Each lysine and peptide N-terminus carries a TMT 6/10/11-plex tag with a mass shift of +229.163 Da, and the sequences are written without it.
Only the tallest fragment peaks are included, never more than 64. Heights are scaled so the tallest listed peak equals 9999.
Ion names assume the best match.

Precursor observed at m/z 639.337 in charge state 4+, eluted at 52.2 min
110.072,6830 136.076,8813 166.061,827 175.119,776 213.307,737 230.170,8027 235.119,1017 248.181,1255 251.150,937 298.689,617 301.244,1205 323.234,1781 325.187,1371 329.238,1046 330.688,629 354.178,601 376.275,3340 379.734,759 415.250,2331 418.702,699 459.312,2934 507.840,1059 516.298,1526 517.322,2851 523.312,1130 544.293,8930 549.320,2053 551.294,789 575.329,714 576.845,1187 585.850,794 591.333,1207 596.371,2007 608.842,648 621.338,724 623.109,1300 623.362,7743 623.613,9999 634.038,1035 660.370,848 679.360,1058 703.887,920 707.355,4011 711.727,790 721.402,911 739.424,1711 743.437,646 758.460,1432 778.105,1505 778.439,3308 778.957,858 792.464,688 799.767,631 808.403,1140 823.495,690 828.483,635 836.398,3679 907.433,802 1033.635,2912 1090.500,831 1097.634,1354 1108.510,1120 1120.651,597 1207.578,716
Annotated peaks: 376.275 [y1 +K], 523.312 [y2 +M[+15.9949]], 660.370 [y3 +H], 330.688 [y3^2+], 1097.634 [y7], 549.320 [y7^2+], 415.250 [b2 +GQ], 544.293 [b3 +E], 707.355 [b4 +Y], 836.398 [b5 +E], 907.433 [b6 +A], 1108.510 [b9 +GGS], 1207.578 [b10 +V], 459.312 [y2-CH4SO], 596.371 [y3-CH4SO], 298.689 [y3-CH4SO^2+], 823.495 [y5-CH4SO], 1033.635 [y7-CH4SO], 517.322 [y7-CH4SO^2+], 1090.500 [b9-H2O], 516.298 [a3], 679.360 [a4], 808.403 [a5], 325.187 [internal PLN], 575.329 [internal PLNLH], 110.072 [imm. H], 136.076 [imm. Y], 230.170 [tag ion]
First choice: GQEYEAGGSVIHPLNLHM[+15.9949]K [99%]
PTMs: oxidation on M18
Matched intensity: 58%
Bonds covered: 11 of 18
Protein: Prenylcysteine oxidase 1 (PCYOX1, F6TMF6)
Position in protein: 82-100
Observed mass: 2553.319 Da

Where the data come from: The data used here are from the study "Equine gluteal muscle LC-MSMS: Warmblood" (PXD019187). The sample was obtained from Equus caballus. Experimental condition: strain: Warmblood; material: gluteus medius muscle; mixed groups: myofibrillar myopathy and control horses in one TMT10 set; extract: RIPA buffer protein extract, tryptic peptides. The digestion used trypsin. For these measurements the instrument was Q Exactive HF.